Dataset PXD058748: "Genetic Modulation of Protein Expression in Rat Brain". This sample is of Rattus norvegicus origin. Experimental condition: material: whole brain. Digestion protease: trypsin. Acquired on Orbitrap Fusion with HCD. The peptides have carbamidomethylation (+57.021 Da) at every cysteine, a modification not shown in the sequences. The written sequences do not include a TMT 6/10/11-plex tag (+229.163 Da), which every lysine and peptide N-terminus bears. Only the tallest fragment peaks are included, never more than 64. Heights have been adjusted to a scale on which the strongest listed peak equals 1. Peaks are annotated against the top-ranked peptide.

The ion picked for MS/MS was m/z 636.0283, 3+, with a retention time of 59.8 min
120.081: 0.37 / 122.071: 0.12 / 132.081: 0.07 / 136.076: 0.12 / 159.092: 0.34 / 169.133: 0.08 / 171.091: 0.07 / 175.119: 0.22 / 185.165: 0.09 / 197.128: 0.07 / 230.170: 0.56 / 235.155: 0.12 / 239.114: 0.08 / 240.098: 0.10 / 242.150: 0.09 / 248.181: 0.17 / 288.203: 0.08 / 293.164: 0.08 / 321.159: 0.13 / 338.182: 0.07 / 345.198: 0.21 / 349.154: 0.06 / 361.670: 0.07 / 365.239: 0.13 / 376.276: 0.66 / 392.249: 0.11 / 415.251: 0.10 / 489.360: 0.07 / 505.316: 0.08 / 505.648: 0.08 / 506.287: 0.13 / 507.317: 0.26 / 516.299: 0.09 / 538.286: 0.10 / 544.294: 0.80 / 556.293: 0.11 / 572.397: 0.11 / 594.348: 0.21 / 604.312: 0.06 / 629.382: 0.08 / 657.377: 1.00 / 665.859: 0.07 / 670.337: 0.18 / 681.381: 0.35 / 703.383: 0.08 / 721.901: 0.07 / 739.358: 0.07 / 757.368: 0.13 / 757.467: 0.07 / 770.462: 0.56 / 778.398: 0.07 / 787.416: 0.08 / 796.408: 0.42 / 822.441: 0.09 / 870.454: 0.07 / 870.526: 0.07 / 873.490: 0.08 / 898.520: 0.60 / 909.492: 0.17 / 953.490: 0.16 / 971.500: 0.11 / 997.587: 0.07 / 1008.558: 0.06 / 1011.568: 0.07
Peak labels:
y1 +K: 376.28
y2 +M: 507.32
y3 +S: 594.35
y4 +S: 681.38
y5 +D: 796.41
y6 +I: 909.49
y7 +V: 1008.56
b2 +AN: 415.25
b3 +E: 544.29
b4 +L: 657.38
b5 +L: 770.46
b6 +Q: 898.52
b7 +V: 997.59
y5-H2O: 778.40
a3: 516.30
a4: 629.38
a6: 870.53
int. LQ: 242.15
cleaved tag: 230.17
Suggested sequence: ANELLQVIDSSMK
Estimated probability: 0.99
Alternatives: none found
PTMs: only the fixed ones
Molecular formula: C77[13C]8H146N18[15N]2O26S
Precursor mass error: -0.9 ppm
Explained intensity: 55%
Cleavages seen: 11 of 12
Species: Rattus norvegicus
Observed mass: 1905.063 Da